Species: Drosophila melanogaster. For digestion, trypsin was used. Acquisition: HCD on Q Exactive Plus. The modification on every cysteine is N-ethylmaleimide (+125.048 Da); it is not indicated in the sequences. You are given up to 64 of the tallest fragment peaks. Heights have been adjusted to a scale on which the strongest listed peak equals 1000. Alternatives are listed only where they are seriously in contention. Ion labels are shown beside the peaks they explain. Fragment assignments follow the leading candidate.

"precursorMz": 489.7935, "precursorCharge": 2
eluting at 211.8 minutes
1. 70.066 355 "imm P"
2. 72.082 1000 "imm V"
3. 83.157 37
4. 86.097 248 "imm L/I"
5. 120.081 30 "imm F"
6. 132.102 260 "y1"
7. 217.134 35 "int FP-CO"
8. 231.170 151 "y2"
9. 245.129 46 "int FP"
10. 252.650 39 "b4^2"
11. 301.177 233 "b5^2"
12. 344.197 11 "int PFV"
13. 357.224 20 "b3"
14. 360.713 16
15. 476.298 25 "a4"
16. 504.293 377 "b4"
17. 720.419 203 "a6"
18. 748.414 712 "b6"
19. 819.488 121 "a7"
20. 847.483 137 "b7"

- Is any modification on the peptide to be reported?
  No.

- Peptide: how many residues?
  The peptide is 8 residues long.

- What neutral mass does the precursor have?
  977.572 Da, from (m/z − 1.00728) × 2.

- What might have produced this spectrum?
  1. RSIFPFVL, 99%